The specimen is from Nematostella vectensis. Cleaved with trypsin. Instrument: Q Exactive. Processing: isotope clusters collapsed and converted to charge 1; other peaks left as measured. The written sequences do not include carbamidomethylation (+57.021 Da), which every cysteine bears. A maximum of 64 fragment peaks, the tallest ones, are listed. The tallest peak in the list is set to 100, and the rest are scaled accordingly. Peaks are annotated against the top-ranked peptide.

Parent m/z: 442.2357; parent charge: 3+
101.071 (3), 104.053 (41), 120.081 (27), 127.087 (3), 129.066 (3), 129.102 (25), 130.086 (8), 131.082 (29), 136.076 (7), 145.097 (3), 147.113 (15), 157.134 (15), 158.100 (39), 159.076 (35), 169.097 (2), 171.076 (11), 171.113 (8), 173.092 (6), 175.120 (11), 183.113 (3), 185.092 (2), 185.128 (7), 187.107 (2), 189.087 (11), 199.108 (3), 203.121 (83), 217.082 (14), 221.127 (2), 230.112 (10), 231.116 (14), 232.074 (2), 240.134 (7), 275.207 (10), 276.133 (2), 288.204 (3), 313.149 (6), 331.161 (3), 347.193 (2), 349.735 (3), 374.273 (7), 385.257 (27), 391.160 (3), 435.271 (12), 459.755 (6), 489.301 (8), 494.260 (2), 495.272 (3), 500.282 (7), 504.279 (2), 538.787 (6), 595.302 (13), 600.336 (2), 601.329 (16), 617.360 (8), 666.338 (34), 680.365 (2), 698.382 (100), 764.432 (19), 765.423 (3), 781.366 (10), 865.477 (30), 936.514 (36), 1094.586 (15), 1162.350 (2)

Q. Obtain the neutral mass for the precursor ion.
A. Evaluating 3 × (m/z − 1.00728) gives 1323.685 Da.

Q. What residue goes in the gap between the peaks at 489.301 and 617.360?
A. That is a gap of 128.059, so it matches glutamine (Q) (residue mass 128.059).

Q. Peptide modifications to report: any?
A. No modifications to list.

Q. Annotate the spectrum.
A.
147.11	y1
275.21	y2
374.27	y3
489.30	y4
617.36	y5
764.43	y6
865.48	y7
936.51	y8
504.28	y9^2
1094.59	y10
231.12	b2
129.10	y1-H2O
130.09	y1-NH3
600.34	y5-NH3
459.76	y8-H2O^2
495.27	y9-H2O^2
538.79	y10-H2O^2
203.12	a2
230.11	internal-SAA
331.16	internal-SAAT
391.16	internal-FQD
101.07	imm. Q
104.05	imm. M
120.08	imm. F

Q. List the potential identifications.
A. MVSAATFQDVKK
Confidence: near certain, 99%
Competing matches: -

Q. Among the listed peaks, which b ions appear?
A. b2.

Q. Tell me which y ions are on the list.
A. y1, y2, y3, y4, y5, y6, y7, y8, y9 and y10.